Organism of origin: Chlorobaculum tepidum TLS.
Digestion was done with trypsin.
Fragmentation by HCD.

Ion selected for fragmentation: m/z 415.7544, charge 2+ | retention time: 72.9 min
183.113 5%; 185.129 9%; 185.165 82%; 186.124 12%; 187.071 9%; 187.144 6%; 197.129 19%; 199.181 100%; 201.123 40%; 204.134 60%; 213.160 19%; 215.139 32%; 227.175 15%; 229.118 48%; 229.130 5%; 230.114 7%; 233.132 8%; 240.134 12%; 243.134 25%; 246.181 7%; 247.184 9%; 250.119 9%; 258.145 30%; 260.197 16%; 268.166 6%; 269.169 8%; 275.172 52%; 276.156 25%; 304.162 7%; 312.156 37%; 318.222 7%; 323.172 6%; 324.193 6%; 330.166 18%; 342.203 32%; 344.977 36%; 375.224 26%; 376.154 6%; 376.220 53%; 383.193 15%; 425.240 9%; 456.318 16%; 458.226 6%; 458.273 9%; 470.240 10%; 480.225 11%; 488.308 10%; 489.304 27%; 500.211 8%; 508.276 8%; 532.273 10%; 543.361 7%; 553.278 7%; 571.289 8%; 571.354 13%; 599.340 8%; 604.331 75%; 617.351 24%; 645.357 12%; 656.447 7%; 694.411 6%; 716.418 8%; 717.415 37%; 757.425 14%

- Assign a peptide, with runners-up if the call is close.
  IIDITAGK
Conf.: 0.99
Other possibilities: n/a

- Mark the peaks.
  199.181 (a2), 604.331 (y6), 204.134 (y2), 376.220 (y4), 275.172 (y3), 312.156 (int. DIT-H2O), 717.415 (y7), 342.203 (b3), 258.145 (y3-NH3), 489.304 (y5), 330.166 (int. DIT), 227.175 (b2), 186.124 (y2-H2O), 230.114 (int. TAG), 324.193 (b3-H2O)

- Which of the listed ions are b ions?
  b2 and b3.

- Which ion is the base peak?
  You are looking at a2 at m/z 199.181, which corresponds to the first 2 residues (II), charge 1+, minus CO.

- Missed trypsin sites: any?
  No, none.